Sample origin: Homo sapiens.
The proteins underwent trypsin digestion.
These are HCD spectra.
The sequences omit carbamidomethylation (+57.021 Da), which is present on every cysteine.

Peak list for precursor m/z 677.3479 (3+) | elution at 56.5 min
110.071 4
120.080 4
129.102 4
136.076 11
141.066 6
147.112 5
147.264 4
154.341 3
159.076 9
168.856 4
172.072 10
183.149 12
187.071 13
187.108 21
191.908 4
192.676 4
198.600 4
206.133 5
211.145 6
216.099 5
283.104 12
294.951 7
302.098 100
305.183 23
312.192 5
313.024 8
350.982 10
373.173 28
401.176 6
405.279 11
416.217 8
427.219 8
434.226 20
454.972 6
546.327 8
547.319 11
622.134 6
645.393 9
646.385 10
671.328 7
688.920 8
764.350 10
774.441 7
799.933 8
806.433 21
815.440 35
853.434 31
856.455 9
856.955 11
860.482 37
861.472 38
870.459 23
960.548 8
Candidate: GEDVPLTEQTVSQVLQ[Deamidated]SAK
Conf.: good
Also possible: GEDVPLTEQTVSQ[Deamidated]VLQSAK, speculative
Positional isomers that this scan does not fully resolve.
Modifications: deamidation on Q16
Elemental formula: C86H144N22O34
Precursor mass error: +0.2 ppm
Matched intensity: 55%
Source protein: Coatomer subunit zeta-1 (COPZ1, P61923)
Position in protein: 150-168
Protein's organism: Homo sapiens
Measured neutral mass: 2029.022 Da
Labelled peaks (top candidate):
- 147.112: y1
- 305.183: y3
- 434.226: y4
- 547.319: y5
- 646.385: y6
- 774.441: y7
- 861.472: y8
- 960.548: y9
- 815.440: y15^2
- 187.071: b2
- 302.098: b3
- 129.102: y1-H2O
- 416.217: y4-H2O
- 806.433: y15-H2O^2
- 856.455: y16-NH3^2
- 159.076: a2
- 183.149: PL-CO internal
- 187.108: VS internal
- 211.145: PL internal
- 216.099: SQ internal
- 312.192: PLT internal
- 856.955: y16-NH3^2+i